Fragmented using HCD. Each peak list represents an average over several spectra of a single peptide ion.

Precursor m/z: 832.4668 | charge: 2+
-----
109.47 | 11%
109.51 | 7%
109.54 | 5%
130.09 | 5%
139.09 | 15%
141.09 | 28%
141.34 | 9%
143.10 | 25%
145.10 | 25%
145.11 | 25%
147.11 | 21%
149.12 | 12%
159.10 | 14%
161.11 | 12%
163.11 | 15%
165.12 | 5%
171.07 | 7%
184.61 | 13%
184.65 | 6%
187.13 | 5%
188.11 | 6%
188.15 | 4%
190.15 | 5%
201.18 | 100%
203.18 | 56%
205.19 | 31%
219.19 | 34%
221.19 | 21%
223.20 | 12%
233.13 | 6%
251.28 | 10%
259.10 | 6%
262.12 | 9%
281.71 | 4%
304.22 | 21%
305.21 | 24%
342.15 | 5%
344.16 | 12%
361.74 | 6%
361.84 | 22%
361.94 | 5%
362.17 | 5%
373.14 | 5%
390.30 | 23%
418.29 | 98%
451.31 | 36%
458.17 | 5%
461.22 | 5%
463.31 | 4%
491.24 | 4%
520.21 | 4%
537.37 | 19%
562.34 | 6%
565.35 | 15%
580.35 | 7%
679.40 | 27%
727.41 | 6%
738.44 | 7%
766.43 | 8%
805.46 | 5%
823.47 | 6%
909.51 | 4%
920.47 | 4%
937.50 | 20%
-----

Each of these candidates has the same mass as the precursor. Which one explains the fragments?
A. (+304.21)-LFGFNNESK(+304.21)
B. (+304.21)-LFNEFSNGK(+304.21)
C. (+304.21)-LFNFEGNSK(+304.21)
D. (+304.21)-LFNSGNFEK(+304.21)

Choice D ((+304.21)-LFNSGNFEK(+304.21)).

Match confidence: 99%
What each peak is: NSG internal at 259.10, tag ion at 305.21, NSGN internal at 373.14, a1 at 390.30, b1 at 418.29, y1 at 451.31, a2 at 537.37, y2-H2O at 562.34, b2 at 565.35, y2 at 580.35, b3 at 679.40, y3 at 727.41, a4 at 738.44, b4 at 766.43, b5-H2O at 805.46, b5 at 823.47, a6 at 909.51, b6-NH3 at 920.47, b6 at 937.50